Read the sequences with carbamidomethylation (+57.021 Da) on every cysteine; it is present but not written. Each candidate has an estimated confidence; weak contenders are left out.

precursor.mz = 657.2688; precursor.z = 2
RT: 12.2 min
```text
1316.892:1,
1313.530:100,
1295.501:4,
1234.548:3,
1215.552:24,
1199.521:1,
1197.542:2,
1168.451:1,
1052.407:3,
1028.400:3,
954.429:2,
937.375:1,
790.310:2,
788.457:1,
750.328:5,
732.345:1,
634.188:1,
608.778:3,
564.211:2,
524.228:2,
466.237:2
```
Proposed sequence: REPT(ph)PEFDDK 90%
PTMs: phosphorylation on T4 | Chemical formula: C53H81N14O23P | Calculated mass: 1312.5337 Da | Intensity explained: 74% | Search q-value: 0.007
Peak assignments:
p	1313.530
y6	750.328
y8	1028.400
b8	1052.407
b8-H3PO4	954.429
b4-H3PO4	466.237
y4	524.228
b4	564.211
b6	790.310
b7	937.375

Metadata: The biological source of the sample is Periconia digitata. Sample details: strain: Y3 (CNCM I-4278); material: mycelium. Enzyme: trypsin. MS instrument: timsTOF Pro.